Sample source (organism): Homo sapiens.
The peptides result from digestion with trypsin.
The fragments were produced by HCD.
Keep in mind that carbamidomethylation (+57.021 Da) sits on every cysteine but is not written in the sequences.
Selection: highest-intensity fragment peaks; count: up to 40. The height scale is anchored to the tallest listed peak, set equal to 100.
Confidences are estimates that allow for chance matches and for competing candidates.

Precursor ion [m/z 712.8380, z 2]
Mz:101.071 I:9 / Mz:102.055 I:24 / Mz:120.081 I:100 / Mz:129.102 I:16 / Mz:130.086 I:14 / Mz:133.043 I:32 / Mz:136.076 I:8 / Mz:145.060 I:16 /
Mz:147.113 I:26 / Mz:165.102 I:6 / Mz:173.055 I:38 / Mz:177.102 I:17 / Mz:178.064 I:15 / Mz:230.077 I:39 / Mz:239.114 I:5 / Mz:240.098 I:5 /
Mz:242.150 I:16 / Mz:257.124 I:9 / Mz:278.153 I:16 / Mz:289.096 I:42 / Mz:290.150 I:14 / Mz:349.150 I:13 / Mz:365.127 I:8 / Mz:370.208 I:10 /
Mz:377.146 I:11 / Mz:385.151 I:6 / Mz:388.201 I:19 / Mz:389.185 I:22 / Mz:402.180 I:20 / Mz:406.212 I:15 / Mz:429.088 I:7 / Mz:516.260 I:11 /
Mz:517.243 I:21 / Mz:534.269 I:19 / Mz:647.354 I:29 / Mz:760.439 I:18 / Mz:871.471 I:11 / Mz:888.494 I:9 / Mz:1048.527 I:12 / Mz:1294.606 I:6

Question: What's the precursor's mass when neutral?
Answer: 1423.661 Da, from (m/z − 1.00728) × 2.

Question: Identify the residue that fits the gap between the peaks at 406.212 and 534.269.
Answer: A residue mass of 128.059, that of glutamine (Q), matches the observed gap of 128.057.

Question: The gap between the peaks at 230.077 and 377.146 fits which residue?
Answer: The gap comes to 147.069. The residue that fits is phenylalanine (F), residue mass 147.068.

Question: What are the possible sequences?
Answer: [+43.0058]-EGFCQLLQQMK
Est. probability: 0.99
Next best: none in contention

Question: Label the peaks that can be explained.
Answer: 120.08 -> Imm-F, 289.10 -> internal CQ, 230.08 -> b2, 173.06 -> b1, 133.04 -> Imm-C(cam), 647.35 -> y5, 147.11 -> y1, 102.06 -> Imm-E, 389.19 -> y3-NH3, 517.24 -> y4-NH3, 402.18 -> internal CQL, 388.20 -> y3-H2O, 534.27 -> y4, 760.44 -> y6, 145.06 -> a1, 242.15 -> internal QL, 129.10 -> y1-H2O, 278.15 -> y2, 406.21 -> y3, 130.09 -> y1-NH3, 349.15 -> a3, 1048.53 -> y8, 377.15 -> b3, 516.26 -> y4-H2O, 871.47 -> y7-NH3, 370.21 -> internal LQQ, 257.12 -> internal QQ, 888.49 -> y7, 101.07 -> Imm-Q, 365.13 -> internal GFC

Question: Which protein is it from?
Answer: Phosphatidylinositol 3,4,5-trisphosphate 5-phosphatase 1 (INPP5D, Q92835), residues 382 to 392.

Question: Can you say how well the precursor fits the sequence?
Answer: The computed m/z is 712.8367; the error is therefore +1.9 ppm.

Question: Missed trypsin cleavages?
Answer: Count: 0.